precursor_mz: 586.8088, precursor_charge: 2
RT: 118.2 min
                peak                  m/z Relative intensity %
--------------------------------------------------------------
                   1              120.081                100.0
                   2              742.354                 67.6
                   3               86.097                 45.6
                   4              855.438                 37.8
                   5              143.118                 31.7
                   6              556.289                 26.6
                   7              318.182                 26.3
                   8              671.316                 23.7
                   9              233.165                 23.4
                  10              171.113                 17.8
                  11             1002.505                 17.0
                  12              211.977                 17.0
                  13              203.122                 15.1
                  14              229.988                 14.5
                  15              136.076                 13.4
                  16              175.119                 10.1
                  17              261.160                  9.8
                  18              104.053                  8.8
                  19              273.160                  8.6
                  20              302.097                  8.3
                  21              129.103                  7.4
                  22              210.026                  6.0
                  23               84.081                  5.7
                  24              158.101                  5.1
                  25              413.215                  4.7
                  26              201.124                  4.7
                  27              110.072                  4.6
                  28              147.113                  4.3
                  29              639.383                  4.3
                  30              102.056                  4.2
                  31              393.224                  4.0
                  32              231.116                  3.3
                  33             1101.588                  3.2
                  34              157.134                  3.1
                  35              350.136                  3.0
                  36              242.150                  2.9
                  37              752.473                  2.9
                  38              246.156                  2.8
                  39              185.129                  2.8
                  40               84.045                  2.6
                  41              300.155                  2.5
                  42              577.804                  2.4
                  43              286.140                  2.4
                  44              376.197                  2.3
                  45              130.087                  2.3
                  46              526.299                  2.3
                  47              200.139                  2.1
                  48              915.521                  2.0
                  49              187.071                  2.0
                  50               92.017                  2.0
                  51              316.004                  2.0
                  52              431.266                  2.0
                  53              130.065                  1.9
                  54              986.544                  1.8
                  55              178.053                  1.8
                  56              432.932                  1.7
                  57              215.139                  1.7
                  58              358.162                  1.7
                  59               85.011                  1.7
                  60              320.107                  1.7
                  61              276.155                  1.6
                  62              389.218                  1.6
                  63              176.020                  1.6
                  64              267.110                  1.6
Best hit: GLFLADYFAR - 0.99
Formula: C57H81N13O14
Calculated mass: 1171.6026 Da
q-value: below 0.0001
Precursor neutral mass: 1171.603 Da
Stretches of unproven order: G1-L2
Ion assignments: 175.119 is y1 +R, 246.156 is y2 +A, 393.224 is y3 +F, 556.289 is y4 +Y, 671.316 is y5 +D, 742.354 is y6 +A, 855.438 is y7 +L, 1002.505 is y8 +F, 171.113 is b2 +GL, 318.182 is b3 +F, 431.266 is b4 +L, 376.197 is y3-17, 143.118 is a2, 577.804 is precursor-18^2+, 157.134 is internal-LA-28, 185.129 is internal-LA, 187.071 is internal-AD, 233.165 is internal-LF-28, 261.160 is internal-LF, 300.155 is internal-LAD, 350.136 is internal-ADY, 86.097 is imm L/I, 120.081 is imm F, 136.076 is imm Y
Another precursor seems to contribute: MVADLEDAYILLHEK/3 at m/z 587.30, with 147.113 is y1, 231.116 is b2, 276.155 is y2, 413.215 is y3, 526.299 is y4, 639.383 is y5, 752.473 is y6

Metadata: Cleaved with trypsin. The instrument used was Q Exactive.